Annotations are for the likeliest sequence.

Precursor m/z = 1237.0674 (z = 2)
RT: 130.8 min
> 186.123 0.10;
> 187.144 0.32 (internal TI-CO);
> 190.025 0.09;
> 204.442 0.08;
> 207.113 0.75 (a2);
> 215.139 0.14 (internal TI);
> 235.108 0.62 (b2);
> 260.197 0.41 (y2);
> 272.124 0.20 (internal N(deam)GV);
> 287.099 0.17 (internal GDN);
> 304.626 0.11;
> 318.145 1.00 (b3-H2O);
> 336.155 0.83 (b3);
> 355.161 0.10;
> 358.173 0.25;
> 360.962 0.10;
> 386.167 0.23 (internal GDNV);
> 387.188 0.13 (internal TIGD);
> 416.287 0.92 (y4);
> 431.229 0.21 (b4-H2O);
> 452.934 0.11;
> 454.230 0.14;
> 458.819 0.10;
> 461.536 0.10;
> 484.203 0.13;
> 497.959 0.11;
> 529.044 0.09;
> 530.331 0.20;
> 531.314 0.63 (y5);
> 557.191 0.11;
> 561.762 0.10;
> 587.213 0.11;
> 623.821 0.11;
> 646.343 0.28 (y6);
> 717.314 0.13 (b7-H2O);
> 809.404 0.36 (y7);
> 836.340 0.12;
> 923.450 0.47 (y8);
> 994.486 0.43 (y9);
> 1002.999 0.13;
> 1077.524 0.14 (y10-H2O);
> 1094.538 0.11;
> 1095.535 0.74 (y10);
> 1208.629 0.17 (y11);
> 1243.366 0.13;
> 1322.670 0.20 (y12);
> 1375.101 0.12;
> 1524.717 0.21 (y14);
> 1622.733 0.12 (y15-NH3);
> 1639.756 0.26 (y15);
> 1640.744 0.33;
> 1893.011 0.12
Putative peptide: SFTIGDNVDSDNITANYDN(deam)GVLK
P(correct): 98%
Not ruled out: nothing close
Modifications: deamidation on N19; Chemical formula: C105H161N27O42; Monoisotopic mass: 2472.1292 Da; Precursor mass error: -3.6 ppm; Share of listed intensity explained: 75%; From protein: Heat shock protein, Hsp20 family (CT1970, Q8KB28); Protein positions: 101-123; Protein's organism: Chlorobaculum tepidum; Residues whose order the peaks leave open: S1-F2, I4-V8, S10-D11, G20-V21, L22-K23

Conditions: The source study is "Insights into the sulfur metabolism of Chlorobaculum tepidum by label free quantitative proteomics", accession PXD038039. Organism: Chlorobaculum tepidum TLS. The sample: material: whole cell lysate; time: 40 hours post incubation. Protein cleavage by trypsin. Frag. method: HCD.